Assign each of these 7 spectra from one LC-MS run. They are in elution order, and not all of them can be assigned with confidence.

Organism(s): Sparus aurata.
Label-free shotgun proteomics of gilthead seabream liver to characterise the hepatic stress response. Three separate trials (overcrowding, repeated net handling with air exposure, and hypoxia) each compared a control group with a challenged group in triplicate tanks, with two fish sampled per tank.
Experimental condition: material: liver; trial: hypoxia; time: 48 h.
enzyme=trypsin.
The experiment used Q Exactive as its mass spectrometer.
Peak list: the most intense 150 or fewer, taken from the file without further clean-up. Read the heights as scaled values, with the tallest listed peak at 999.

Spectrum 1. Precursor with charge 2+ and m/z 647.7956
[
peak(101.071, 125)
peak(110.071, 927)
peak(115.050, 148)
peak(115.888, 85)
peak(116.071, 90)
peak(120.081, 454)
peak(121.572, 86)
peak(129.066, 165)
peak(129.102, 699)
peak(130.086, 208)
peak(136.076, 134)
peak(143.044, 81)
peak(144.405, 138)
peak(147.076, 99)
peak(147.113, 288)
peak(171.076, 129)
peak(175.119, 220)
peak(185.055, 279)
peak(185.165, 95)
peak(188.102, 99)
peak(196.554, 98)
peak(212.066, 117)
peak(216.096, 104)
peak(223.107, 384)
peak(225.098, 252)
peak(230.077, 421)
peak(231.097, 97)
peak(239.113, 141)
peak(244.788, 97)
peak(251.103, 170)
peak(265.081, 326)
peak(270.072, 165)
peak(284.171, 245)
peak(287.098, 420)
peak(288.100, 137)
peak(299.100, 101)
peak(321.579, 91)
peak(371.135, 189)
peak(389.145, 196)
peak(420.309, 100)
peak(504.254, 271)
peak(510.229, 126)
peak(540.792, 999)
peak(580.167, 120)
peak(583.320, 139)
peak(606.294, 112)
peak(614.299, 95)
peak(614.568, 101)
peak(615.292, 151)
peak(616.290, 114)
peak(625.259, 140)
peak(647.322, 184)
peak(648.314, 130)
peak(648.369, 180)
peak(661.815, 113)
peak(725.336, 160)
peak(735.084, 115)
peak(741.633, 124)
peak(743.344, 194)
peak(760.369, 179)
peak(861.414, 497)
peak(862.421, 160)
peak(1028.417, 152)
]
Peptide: DNGFTQQGYHK (99%)
Peaks accounted for:
m/z 147.113: y1
m/z 284.171: y2
m/z 504.254: y4
m/z 760.369: y6
m/z 861.414: y7
m/z 230.077: b2
m/z 287.098: b3
m/z 129.102: y1-H2O
m/z 130.086: y1-NH3
m/z 615.292: y5-NH3
m/z 743.344: y6-NH3
m/z 212.066: b2-H2O
m/z 270.072: b3-NH3
m/z 101.071: imm(Q)
m/z 110.071: imm(H)
m/z 120.081: imm(F)
m/z 136.076: imm(Y)
m/z 288.100: b3 13C
m/z 862.421: y7 13C

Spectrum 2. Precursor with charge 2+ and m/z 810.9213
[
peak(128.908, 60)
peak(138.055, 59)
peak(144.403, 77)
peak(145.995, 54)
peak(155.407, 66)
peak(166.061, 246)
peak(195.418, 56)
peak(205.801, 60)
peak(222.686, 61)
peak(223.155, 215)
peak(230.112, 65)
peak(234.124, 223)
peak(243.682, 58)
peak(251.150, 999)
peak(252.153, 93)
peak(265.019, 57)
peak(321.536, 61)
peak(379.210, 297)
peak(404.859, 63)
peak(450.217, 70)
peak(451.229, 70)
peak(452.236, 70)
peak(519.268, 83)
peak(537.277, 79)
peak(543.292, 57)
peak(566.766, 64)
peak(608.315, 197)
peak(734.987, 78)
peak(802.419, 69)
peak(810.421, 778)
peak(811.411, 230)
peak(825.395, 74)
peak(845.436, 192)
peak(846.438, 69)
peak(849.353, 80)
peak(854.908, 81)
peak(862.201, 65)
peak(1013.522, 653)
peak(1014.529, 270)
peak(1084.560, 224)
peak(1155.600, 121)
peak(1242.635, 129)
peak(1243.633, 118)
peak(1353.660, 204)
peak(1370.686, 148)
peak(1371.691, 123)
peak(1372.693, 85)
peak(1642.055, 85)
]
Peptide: LHQSAAPAPNALSTDK (90%)
Peaks accounted for:
m/z 450.217: y4
m/z 845.436: y8
m/z 1013.522: y10
m/z 1084.560: y11
m/z 1155.600: y12
m/z 1242.635: y13
m/z 1370.686: y14
m/z 251.150: b2
m/z 379.210: b3
m/z 537.277: b5
m/z 608.315: b6
m/z 1353.660: y14-NH3
m/z 519.268: b5-H2O
m/z 223.155: a2
m/z 230.112: int SAA
m/z 451.229: int PAPNA
m/z 252.153: b2 13C
m/z 846.438: y8 13C
m/z 1014.529: y10 13C
m/z 1243.633: y13 13C
m/z 1371.691: y14 13C
m/z 1372.693: y14 13C2

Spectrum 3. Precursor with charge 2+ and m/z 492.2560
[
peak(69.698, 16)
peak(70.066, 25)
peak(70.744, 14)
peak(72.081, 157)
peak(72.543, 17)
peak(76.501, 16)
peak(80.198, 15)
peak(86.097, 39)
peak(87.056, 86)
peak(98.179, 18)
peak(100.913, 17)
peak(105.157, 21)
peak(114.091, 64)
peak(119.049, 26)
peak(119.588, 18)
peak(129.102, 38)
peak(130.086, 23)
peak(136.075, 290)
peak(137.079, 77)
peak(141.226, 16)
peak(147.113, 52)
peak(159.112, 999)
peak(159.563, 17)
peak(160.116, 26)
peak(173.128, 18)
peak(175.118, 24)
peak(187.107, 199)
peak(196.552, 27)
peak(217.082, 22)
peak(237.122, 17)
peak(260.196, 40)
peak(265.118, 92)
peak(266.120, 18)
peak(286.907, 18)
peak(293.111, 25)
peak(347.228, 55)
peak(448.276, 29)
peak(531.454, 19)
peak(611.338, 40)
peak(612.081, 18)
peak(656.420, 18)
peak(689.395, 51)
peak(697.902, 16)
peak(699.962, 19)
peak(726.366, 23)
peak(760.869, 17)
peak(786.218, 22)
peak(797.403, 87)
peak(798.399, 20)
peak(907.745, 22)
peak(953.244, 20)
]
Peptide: SVADYTSLK (99%)
Peaks accounted for:
m/z 147.113: y1
m/z 260.196: y2
m/z 347.228: y3
m/z 448.276: y4
m/z 611.338: y5
m/z 726.366: y6
m/z 797.403: y7
m/z 187.107: b2
m/z 129.102: y1-H2O
m/z 130.086: y1-NH3
m/z 159.112: a2
m/z 237.122: int YT-CO
m/z 265.118: int YT
m/z 72.081: imm(V)
m/z 86.097: imm(L/I)
m/z 136.075: imm(Y)
m/z 137.079: imm(Y) 13C
m/z 160.116: a2 13C
m/z 266.120: int YT 13C
m/z 798.399: y7 13C

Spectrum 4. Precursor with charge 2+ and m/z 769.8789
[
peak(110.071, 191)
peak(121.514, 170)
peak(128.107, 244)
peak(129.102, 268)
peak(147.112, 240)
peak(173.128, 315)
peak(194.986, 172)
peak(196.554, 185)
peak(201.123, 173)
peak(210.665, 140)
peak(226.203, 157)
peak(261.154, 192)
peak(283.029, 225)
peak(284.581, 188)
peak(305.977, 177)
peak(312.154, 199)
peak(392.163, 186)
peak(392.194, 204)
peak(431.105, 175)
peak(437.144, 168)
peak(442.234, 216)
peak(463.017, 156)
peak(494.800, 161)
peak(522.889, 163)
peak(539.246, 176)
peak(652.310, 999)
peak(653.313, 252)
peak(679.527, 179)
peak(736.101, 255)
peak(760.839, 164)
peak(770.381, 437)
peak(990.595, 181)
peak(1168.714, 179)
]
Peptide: VTEGTSVNVPYMNK (90%)
Peaks accounted for:
m/z 147.112: y1
m/z 261.154: y2
m/z 392.194: y3
m/z 652.310: y5
m/z 201.123: b2
m/z 129.102: y1-H2O
m/z 312.154: b3-H2O
m/z 173.128: a2
m/z 392.163: int PYM
m/z 653.313: y5 13C

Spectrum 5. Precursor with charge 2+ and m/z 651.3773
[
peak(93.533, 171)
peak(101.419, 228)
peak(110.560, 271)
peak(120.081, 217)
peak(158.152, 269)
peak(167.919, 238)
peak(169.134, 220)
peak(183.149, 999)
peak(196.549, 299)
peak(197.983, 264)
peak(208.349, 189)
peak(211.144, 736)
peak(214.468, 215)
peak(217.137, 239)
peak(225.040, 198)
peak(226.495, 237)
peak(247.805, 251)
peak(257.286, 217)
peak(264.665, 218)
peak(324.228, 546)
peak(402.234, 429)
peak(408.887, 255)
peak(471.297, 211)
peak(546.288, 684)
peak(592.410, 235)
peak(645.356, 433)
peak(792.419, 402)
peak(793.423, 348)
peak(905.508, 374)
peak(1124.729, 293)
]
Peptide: SVPLLFVGSPSAK (90%)
Peaks accounted for:
m/z 402.234: y4
m/z 546.288: y6
m/z 645.356: y7
m/z 792.419: y8
m/z 905.508: y9
m/z 324.228: int PLL
m/z 471.297: int PLLF
m/z 120.081: imm(F)
m/z 793.423: y8 13C

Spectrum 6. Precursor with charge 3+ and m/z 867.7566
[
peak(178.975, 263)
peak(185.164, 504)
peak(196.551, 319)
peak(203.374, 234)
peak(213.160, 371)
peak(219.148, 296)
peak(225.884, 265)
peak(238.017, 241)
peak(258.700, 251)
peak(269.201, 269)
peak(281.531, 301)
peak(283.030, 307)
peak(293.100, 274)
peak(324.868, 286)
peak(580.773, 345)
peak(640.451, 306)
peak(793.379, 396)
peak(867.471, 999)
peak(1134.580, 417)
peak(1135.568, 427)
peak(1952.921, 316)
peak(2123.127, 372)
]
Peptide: VLFEMGPEYSNTVELVSFHSTSK (60%)
Peaks accounted for:
m/z 793.379: y7
m/z 1134.580: y10
m/z 213.160: b2
m/z 185.164: a2

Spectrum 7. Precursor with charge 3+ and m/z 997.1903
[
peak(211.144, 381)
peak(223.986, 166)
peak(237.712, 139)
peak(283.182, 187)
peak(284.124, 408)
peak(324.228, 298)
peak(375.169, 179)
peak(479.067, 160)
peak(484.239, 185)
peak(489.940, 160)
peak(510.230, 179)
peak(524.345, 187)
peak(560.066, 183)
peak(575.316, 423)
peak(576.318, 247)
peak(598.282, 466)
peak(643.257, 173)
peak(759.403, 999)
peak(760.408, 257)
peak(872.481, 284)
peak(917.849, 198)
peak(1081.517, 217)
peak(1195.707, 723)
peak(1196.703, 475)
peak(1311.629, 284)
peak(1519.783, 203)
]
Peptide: TLC(+57.02)PELPKDDAAPADLSPILLPSPPAYK (60%)
Peaks accounted for:
m/z 575.316: y5
m/z 759.403: y7
m/z 872.481: y8
m/z 1195.707: y11
m/z 375.169: b3
m/z 1311.629: b12
m/z 211.144: int LP
m/z 284.124: int PAD
m/z 324.228: int PIL
m/z 484.239: int PADLS
m/z 598.282: int PKDDAA
m/z 576.318: y5 13C
m/z 760.408: y7 13C
m/z 1196.703: y11 13C